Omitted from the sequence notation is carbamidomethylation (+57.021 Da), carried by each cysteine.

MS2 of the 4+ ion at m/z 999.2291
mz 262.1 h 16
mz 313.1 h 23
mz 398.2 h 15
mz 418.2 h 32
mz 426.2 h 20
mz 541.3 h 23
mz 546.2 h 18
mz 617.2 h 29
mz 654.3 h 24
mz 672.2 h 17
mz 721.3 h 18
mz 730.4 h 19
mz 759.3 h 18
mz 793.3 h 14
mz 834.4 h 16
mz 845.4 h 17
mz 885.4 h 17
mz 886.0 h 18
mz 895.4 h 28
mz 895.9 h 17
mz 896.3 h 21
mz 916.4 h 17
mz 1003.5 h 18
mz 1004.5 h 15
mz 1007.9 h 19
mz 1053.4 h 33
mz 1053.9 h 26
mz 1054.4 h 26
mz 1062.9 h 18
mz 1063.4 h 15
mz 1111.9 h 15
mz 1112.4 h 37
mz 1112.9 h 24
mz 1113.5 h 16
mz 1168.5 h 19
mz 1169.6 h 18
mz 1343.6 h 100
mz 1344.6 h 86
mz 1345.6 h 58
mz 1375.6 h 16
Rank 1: KIADIGYVHAEN[Deamidated]GFSADSCSVLVALDEQSADIAQGVDK
Conf.: 0.70
Measured neutral mass: 3992.887 Da
Fragment ions:
262.1 → y2
313.1 → b3
418.2 → y4
541.3 → b5
546.2 → y5
617.2 → y6
730.4 → y7
759.3 → b14^2
845.4 → y8
895.4 → b17^2
916.4 → y9
1003.5 → y10
1053.4 → b20-H2O^2
1062.9 → b20^2
1112.4 → b21^2
1168.5 → b22^2
1375.6 → y13

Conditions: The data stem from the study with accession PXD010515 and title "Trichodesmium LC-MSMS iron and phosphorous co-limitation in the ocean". This sample is of Trichodesmium erythraeum IMS101 origin. The sample: strain: IMS101. Digestion: trypsin. MS instrument: Orbitrap Fusion. Fragment tolerance: 0.5 m/z.